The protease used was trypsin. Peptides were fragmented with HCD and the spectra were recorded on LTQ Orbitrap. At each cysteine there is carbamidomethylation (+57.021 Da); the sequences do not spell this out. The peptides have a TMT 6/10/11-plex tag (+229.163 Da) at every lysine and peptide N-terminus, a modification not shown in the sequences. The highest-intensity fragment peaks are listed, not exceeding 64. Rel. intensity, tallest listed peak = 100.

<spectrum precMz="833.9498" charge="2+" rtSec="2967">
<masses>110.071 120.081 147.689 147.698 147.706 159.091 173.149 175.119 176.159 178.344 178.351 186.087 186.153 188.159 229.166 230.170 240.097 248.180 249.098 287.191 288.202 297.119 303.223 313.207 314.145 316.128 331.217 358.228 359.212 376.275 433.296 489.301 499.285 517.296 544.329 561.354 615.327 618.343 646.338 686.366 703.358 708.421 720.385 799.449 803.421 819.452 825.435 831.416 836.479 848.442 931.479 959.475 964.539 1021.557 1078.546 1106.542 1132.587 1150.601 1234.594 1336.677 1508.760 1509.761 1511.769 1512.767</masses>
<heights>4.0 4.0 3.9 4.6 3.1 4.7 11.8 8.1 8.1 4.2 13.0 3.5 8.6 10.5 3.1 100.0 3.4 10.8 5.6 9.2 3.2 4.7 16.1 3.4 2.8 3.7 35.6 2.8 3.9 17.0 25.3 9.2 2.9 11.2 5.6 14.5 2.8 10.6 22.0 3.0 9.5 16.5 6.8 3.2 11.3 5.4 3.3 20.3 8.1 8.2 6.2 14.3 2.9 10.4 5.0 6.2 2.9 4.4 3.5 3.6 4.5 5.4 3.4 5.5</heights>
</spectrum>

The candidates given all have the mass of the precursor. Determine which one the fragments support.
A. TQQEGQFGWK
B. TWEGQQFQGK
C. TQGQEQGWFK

Option B. Matched b and y ion counts: 3 for A, 17 for B and 3 for C.

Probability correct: 0.99
Fragment matches: 376.28 is y1 +K; 433.30 is y2 +G; 561.35 is y3 +Q; 708.42 is y4 +F; 836.48 is y5 +Q; 964.54 is y6 +Q; 1021.56 is y7 +G; 1150.60 is y8 +E; 1336.68 is y9 +W; 331.22 is b1 +T; 517.30 is b2 +W; 646.34 is b3 +E; 703.36 is b4 +G; 831.42 is b5 +Q; 959.48 is b6 +Q; 1106.54 is b7 +F; 1234.59 is b8 +Q; 544.33 is y3-NH3; 819.45 is y5-NH3; 1132.59 is y8-H2O; 499.29 is b2-H2O; 303.22 is a1; 489.30 is a2; 618.34 is a3; 803.42 is a5; 931.48 is a6; 1078.55 is a7; 825.44 is precursor-NH3++; 186.09 is int. GQ; 314.15 is int. GQQ; 316.13 is int. WE; 120.08 is imm(F); 159.09 is imm(W); 230.17 is intact tag